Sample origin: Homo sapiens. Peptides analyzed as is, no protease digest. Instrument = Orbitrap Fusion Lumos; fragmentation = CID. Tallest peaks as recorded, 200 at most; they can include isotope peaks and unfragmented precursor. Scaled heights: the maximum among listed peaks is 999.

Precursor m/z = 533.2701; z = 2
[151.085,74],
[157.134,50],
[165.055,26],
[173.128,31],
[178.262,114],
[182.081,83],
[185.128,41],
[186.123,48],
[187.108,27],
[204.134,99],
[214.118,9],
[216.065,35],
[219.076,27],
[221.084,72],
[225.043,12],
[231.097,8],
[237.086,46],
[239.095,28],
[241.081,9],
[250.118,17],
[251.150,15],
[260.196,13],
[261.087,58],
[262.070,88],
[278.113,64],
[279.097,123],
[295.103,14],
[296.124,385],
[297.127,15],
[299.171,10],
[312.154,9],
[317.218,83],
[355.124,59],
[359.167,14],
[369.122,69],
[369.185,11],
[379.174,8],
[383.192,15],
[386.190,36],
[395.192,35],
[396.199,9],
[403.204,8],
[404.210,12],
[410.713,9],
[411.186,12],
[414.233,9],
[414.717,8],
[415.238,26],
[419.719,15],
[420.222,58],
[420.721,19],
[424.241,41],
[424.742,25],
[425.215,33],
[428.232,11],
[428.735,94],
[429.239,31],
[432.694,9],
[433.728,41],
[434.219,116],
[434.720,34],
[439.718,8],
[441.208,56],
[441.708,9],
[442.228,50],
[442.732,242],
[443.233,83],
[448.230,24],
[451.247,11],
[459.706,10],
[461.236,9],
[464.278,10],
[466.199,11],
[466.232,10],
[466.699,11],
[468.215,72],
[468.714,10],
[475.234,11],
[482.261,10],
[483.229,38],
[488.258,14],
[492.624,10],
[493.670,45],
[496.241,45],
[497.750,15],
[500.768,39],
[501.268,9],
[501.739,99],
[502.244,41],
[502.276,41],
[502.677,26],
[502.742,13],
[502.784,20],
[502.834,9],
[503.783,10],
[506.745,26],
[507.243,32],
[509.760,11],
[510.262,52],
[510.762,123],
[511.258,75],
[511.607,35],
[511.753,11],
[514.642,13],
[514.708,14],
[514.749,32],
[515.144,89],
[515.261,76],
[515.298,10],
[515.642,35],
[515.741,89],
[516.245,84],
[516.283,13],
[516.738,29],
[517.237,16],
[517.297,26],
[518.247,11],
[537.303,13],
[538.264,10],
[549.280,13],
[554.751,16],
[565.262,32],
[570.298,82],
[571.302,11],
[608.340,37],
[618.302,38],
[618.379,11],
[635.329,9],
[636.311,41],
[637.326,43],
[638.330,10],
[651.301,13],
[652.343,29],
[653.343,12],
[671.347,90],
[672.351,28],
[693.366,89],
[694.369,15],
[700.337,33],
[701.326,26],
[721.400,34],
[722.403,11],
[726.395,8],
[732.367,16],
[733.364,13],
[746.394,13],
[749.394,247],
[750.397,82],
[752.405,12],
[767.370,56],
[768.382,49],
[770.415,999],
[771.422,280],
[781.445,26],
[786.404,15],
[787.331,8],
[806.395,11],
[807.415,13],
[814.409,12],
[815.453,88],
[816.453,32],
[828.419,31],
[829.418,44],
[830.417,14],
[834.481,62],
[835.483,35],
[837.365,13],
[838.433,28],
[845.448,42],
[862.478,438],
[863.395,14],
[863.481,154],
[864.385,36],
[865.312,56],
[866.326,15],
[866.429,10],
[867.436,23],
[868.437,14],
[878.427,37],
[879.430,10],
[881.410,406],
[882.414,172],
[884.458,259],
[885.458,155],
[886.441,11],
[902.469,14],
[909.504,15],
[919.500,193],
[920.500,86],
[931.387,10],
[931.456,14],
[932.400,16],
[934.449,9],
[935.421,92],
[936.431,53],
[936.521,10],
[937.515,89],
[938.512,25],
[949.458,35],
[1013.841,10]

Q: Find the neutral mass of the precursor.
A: (m/z − 1.00728) × 2 = 1064.526 Da.

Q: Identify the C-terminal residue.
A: Residue: tyrosine (Y).

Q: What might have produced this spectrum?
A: AINDRTVNY, probability 99%

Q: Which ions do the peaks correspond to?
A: a2 157.134 | y1 182.081 | b2 185.128 | int(VN-CO) 186.123 | int(VN) 214.118 | y2-H2O 278.113 | y2-NH3 279.097 | y2 296.124 | y2 iso1 297.127 | b3 299.171 | y3 395.192 | y3 iso1 396.199 | y7-NH3^2 432.694 | b8-H2O^2 433.728 | b8-NH3^2 434.219 | b8-NH3^2 iso1 434.720 | y7^2 441.208 | y7^2 iso1 441.708 | b8^2 442.732 | b8^2 iso1 443.233 | y4 496.241 | y8^2 497.750 | b5 570.298 | b5 iso1 571.302 | y5 652.343 | y5 iso1 653.343 | b6 671.347 | b6 iso1 672.351 | b7-H2O 752.405 | y6 767.370 | b7 770.415 | b7 iso1 771.422 | y7-H2O 863.395 | y7-NH3 864.385 | b8-NH3 867.436 | b8-NH3 iso1 868.437 | y7 881.410 | y7 iso1 882.414 | b8 884.458 | b8 iso1 885.458
Likely also present: RQYTSLLGK, charge 2, m/z 533.31; its peaks: y2 204.134 | y3 317.218 | b3 448.230 | b4 549.280 | y6 618.379 | b5 636.311 | b6 749.394 | y7 781.445 | b7 862.478 | y8 909.504 | b8 919.500